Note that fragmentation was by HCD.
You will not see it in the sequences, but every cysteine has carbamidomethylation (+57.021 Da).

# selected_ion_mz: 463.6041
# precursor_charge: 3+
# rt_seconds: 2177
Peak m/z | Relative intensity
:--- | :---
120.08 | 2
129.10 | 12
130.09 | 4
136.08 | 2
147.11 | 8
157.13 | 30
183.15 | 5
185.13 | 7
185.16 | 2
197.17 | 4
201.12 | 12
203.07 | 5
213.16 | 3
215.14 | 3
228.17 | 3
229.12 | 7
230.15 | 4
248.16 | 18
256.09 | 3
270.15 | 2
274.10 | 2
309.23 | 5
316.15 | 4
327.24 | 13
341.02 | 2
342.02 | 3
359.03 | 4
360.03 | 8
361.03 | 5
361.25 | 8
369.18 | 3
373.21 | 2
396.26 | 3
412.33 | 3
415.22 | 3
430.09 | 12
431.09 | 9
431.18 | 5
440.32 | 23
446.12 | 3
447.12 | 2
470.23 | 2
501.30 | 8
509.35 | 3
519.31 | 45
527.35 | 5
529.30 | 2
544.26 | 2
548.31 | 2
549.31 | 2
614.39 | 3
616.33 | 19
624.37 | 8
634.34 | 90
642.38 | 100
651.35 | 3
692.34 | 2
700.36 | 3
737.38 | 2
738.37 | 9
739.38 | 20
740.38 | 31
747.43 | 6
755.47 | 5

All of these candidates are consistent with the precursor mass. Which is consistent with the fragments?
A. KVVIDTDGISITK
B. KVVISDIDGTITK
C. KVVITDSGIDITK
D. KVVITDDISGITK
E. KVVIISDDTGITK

KVVISDIDGTITK (B).

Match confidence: 99%
Matched peaks: 642.38 b6, 634.34 y6, 519.31 y5, 440.32 b4, 616.33 y6-H2O, 248.16 y2, 327.24 b3, 129.10 y1-H2O, 201.12 int IS, 624.37 b6-H2O, 147.11 y1, 361.25 y3, 501.30 y5-H2O, 229.12 int DI, 747.43 y7, 203.07 int SD, 309.23 b3-H2O, 527.35 b5, 755.47 b7, 431.18 int SDID, 230.15 y2-H2O, 316.15 int ISD, 130.09 y1-NH3, 415.22 int VISD, 509.35 b5-H2O, 256.09 int DGT-H2O, 614.39 a6, 412.33 a4, 215.14 int TI, 228.17 b2, 213.16 int VI, 274.10 int DGT, 373.21 int GTIT, 185.16 int VI-CO